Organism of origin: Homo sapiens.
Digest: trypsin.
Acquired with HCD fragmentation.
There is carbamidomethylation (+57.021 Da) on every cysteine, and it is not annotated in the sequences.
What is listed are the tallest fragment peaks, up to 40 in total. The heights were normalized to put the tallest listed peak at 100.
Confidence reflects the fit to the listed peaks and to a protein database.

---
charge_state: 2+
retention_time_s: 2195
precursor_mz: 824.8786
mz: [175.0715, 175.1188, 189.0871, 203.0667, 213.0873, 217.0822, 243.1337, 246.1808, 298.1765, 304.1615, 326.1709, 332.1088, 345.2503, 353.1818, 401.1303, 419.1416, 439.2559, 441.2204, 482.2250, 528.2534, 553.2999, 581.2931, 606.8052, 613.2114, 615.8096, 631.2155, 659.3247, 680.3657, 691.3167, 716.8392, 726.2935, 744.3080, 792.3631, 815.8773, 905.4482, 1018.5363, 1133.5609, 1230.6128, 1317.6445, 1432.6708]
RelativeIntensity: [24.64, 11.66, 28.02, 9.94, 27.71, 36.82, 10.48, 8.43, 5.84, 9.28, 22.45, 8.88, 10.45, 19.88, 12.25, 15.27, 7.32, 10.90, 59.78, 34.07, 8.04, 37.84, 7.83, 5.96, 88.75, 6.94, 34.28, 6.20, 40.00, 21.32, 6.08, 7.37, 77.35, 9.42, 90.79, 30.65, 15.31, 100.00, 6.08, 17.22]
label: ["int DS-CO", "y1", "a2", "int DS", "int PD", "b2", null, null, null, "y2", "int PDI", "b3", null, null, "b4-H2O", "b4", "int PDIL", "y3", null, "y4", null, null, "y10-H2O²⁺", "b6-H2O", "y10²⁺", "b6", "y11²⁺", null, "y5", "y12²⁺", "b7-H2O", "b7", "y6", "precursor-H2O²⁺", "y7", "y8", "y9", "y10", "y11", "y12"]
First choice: SEDSPDILTYSHER 99%
Formula: C69H105N19O28
Matched intensity: 83%
Backbone bonds with an ion: 12 of 13
Precursor neutral mass: 1647.743 Da
Residues the ladder does not order: S1-E2